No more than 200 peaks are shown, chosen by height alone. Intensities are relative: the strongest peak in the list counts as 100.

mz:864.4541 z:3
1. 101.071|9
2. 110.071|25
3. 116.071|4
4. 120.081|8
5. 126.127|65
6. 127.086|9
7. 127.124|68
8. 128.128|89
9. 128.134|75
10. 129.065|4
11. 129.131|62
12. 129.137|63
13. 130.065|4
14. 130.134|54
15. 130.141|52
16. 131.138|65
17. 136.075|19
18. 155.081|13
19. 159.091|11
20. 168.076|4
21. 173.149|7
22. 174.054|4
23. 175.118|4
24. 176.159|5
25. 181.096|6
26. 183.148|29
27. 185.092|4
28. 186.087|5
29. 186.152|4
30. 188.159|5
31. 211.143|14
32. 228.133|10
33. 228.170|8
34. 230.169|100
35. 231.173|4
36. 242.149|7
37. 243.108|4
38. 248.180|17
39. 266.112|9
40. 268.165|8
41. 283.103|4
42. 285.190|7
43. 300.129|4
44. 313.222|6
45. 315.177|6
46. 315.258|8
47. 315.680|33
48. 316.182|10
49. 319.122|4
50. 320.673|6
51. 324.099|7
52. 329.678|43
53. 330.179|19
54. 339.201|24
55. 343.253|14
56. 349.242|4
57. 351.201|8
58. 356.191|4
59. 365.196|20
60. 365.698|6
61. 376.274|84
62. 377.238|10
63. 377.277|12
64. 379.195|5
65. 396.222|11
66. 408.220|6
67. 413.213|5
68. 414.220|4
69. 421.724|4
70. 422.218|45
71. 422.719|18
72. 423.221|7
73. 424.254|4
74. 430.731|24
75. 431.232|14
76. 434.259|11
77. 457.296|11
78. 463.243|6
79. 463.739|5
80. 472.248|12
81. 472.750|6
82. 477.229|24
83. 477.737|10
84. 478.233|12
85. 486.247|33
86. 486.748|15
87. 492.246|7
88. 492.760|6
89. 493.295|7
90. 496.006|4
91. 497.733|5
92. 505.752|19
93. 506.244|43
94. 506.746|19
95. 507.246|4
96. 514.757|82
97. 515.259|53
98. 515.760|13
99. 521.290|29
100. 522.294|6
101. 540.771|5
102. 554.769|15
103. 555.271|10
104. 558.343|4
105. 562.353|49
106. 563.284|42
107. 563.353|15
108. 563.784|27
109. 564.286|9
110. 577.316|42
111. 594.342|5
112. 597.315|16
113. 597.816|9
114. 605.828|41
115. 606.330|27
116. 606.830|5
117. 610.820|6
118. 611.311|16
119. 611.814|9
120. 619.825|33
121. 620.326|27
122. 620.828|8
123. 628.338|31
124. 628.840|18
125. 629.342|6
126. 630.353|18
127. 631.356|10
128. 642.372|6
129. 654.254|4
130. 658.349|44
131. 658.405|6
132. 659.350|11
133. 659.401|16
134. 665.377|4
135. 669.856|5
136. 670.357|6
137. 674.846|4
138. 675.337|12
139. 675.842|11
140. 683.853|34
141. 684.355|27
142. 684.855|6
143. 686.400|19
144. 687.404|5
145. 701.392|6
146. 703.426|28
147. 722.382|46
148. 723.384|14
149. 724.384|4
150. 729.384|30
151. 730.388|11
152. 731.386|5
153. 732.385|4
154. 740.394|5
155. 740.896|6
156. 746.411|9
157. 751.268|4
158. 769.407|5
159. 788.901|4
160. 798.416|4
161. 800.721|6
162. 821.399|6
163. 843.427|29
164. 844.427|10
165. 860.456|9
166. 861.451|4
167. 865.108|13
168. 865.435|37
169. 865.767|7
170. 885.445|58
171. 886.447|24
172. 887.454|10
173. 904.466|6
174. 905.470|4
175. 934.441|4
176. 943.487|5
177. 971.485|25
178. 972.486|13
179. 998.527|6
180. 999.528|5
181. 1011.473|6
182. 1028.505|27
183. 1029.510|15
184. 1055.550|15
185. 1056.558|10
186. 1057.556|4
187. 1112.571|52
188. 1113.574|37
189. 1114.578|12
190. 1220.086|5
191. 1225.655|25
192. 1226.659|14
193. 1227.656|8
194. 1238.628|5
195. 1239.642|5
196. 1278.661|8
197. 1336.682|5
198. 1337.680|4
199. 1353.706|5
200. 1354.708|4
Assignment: [TMT6plex]-FGSHANQGPLQLGGIYC[Carbamidomethyl]WK[TMT6plex]
Estimated probability: 99%
Modifications: a TMT 6/10/11-plex tag on the N-terminus, carbamidomethylation on C17 and a TMT 6/10/11-plex tag on K19
Theoretical neutral mass: 2590.3520 Da
Matched intensity: 76%
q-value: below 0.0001
Protein: Interferon-induced very large GTPase 1 (Gvin1, Q80SU7)
Location: 352-370
Organism: Mus musculus
Neutral mass: 2590.340 Da
Order not fixed by the main ion series: none
Annotation: 101.071 (immonium Q), 110.071 (immonium H), 120.081 (immonium F), 126.127 (reporter), 127.086 (GP-CO internal), 127.124 (reporter), 128.128 (reporter), 128.134 (reporter), 129.131 (reporter), 129.137 (reporter), 130.134 (reporter), 130.141 (reporter), 131.138 (reporter), 136.075 (immonium Y), 155.081 (GP internal), 159.091 (immonium W), 183.148 (PL-CO internal), 186.087 (AN internal), 211.143 (PL internal), 228.133 (LGG internal), 230.169 (cleaved tag), 231.173 (cleaved tag 13C), 242.149 (LQ internal), 243.108 (NQ internal), 268.165 (GPL internal), 300.129 (NQG internal), 320.673 (b4-H2O++), 324.099 (YC[Carbamidomethyl] internal), 329.678 (b4++), 330.179 (b4++ 13C), 339.201 (PLQ internal), 349.242 (a1), 356.191 (b5-H2O++), 365.196 (b5++), 365.698 (b5++ 13C), 376.274 (y1), 377.238 (b1), 377.277 (y1 13C), 396.222 (QGPL internal), 413.213 (b6-H2O++), 422.218 (b6++), 422.719 (b6++ 13C), 423.221 (b6++ 13C2), 434.259 (b2), 477.737 (b7-NH3++), 486.247 (b7++), 486.748 (b7++ 13C), 493.295 (a3), 505.752 (b8-H2O++), 506.244 (b8-NH3++), 506.746 (b8-NH3++ 13C), 507.246 (b8-NH3++ 13C2), 514.757 (b8++), 515.259 (b8++ 13C), 515.760 (b8++ 13C2), 521.290 (b3), 522.294 (b3 13C), 554.769 (b9-NH3++), 555.271 (b9-NH3++ 13C), 562.353 (y2), 563.284 (b9++), 563.353 (y2 13C), 563.784 (b9++ 13C), 564.286 (b9++ 13C2), 610.820 (b10-H2O++), 611.311 (b10-NH3++), 611.814 (b10-NH3++ 13C), 619.825 (b10++), 620.326 (b10++ 13C), 620.828 (b10++ 13C2), 630.353 (a4), 631.356 (a4 13C), 658.349 (b4), 659.350 (b4 13C), 674.846 (b11-H2O++), 675.337 (b11-NH3++), 675.842 (b11-NH3++ 13C), 683.853 (b11++), 684.355 (b11++ 13C), 684.855 (b11++ 13C2), 701.392 (a5), 722.382 (y3), 723.384 (y3 13C), 724.384 (y3 13C2), 729.384 (b5), 730.388 (b5 13C), 731.386 (b5 13C2), 732.385 (b5 13C3), 740.394 (b12++), 740.896 (b12++ 13C), 788.901 (b14-NH3++), 843.427 (b6), 844.427 (b6 13C), 885.445 (y4), 886.447 (y4 13C), 887.454 (y4 13C2), 943.487 (a7), 971.485 (b7), 972.486 (b7 13C), 998.527 (y5), 999.528 (y5 13C), 1011.473 (b8-NH3), 1028.505 (b8), 1029.510 (b8 13C), 1055.550 (y6), 1056.558 (y6 13C), 1057.556 (y6 13C2), 1112.571 (y7), 1113.574 (y7 13C), 1114.578 (y7 13C2), 1225.655 (y8), 1226.659 (y8 13C), 1227.656 (y8 13C2), 1336.682 (y9-NH3), 1337.680 (y9-NH3 13C), 1353.706 (y9), 1354.708 (y9 13C)

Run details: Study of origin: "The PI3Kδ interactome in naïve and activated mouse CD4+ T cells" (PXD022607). Species sampled: Mus musculus. Sample details: material: CD4+ T cell blasts; extract: streptavidin affinity purification; mixed: p110δ-AviTag vs control pull-down, unstimulated vs TCR-stimulated. Cleavage enzyme: trypsin. Tandem mass spectra were obtained on Q Exactive Plus by means of HCD fragmentation.